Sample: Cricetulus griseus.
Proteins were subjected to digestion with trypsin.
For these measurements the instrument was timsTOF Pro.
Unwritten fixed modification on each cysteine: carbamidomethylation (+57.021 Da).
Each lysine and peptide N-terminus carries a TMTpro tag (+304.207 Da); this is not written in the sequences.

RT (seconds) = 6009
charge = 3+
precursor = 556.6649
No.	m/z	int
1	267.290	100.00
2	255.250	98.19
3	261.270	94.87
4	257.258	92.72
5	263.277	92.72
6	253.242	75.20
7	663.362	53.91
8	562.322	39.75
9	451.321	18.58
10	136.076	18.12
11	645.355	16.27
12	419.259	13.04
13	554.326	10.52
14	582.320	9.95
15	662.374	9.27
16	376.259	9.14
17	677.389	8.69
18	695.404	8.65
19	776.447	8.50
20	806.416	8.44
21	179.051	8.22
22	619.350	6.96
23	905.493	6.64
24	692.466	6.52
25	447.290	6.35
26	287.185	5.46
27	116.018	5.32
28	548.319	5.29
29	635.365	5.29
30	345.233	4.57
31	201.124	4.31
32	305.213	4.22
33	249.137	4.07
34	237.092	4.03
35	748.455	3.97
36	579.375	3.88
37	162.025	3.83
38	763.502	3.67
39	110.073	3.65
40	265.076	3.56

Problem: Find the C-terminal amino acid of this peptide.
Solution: K, lysine.

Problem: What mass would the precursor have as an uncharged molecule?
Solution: The m/z less the proton mass (1.00728), all multiplied by 3, is 1666.973 Da.

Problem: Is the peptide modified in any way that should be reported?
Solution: No, none to report.

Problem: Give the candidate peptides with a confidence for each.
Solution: AADTIEALQK (99%)

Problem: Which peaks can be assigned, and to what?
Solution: 451.321 -> y1 +K, 579.375 -> y2 +Q, 692.466 -> y3 +L, 763.502 -> y4 +A, 376.259 -> b1 +A, 447.290 -> b2 +A, 562.322 -> b3 +D, 663.362 -> b4 +T, 776.447 -> b5 +I, 905.493 -> b6 +E, 645.355 -> b4-H2O, 748.455 -> a5, 305.213 -> intact tag